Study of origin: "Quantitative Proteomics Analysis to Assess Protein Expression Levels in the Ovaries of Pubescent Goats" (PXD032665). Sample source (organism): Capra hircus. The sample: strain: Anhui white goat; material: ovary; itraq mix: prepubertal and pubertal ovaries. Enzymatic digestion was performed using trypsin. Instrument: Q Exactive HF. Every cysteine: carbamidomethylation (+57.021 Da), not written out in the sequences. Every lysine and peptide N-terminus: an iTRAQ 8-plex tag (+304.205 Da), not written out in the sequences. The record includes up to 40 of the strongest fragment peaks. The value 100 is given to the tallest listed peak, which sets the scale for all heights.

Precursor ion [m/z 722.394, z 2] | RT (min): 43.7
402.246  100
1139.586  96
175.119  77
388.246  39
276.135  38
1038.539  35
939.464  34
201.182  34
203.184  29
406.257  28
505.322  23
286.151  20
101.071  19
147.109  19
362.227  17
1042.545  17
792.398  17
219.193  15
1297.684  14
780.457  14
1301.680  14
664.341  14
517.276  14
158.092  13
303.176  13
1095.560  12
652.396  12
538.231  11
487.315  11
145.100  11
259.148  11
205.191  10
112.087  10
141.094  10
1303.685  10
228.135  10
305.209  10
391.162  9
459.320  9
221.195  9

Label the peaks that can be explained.
175.119 [y1 +R], 303.176 [y2 +Q], 402.246 [y3 +V], 517.276 [y4 +D], 664.341 [y5 +F], 792.398 [y6 +Q], 939.464 [y7 +F], 1038.539 [y8 +V], 406.257 [b1 +T], 505.322 [b2 +V], 652.396 [b3 +F], 780.457 [b4 +Q], 1042.545 [b6 +FD], 158.092 [y1-NH3], 286.151 [y2-NH3], 487.315 [b2-H2O], 228.135 [internal VQ], 276.135 [internal FQ], 391.162 [internal QFD], 538.231 [internal FQFD], 101.071 [imm(Q)], 112.087 [imm(R-NH3)]

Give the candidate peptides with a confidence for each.
TVFQFDVQR (secure, 99%)

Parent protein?
Nardilysin (A0A8C2P8F1), residues 313 to 321; it is shared, with other genes numbering 6.